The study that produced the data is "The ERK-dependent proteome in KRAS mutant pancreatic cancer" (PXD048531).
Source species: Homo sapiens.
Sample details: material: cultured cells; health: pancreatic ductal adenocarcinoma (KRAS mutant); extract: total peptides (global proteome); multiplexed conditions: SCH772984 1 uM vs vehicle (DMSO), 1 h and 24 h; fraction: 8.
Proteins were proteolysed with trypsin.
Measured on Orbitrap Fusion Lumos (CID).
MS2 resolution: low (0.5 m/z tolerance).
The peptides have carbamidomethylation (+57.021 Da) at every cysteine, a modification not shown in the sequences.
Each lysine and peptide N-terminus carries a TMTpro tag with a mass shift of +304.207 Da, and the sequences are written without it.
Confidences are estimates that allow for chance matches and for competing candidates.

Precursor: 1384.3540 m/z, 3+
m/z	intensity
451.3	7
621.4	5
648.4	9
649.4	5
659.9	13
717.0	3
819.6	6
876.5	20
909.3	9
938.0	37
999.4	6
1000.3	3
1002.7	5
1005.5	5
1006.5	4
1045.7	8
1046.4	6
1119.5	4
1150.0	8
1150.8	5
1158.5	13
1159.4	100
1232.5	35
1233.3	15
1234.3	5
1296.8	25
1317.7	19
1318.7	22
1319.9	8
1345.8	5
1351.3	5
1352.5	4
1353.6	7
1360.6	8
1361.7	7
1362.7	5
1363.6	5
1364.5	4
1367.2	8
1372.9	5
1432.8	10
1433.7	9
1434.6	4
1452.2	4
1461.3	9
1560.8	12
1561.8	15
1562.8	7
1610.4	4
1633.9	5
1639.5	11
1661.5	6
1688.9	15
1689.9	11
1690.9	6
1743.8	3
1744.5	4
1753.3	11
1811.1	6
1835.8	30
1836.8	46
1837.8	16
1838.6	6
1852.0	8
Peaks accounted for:
451.3	y1
621.4	y3
819.6	y5
876.5	y6
1005.5	y7
1317.7	y10
1432.8	y11
717.0	y11^2+
938.0	y16^2+
1045.7	y18^2+
1158.5	y20^2+
648.4	b3
1119.5	b8
1360.6	b10
1560.8	b12
1688.9	b13
1835.8	b14
1159.4	b19-18^2+
1351.3	b23-18^2+
1150.0	y20-17^2+ or y20-18^2+
1232.5	b9 or y21^2+
649.4	b3 isotope
1006.5	y7 isotope
1361.7	b10 isotope
1433.7	y11 isotope
1689.9	b13 isotope
What it could be:
1) EVDPSTGELQSLQM(+15.99)PESEGPSSLDPSQEGPTGLK, 0.99
PTMs: oxidation on M14
Molecular formula: C163[13C]14H286N40[15N]4O67S
Cleavages seen: 15 of 33
Order not fixed by the main ion series: E1-D3, P4-E8, L9-Q10, S11-L12, P15-E16, S17-E18, G19-L23, P25-Q27, P30-T31, G32-L33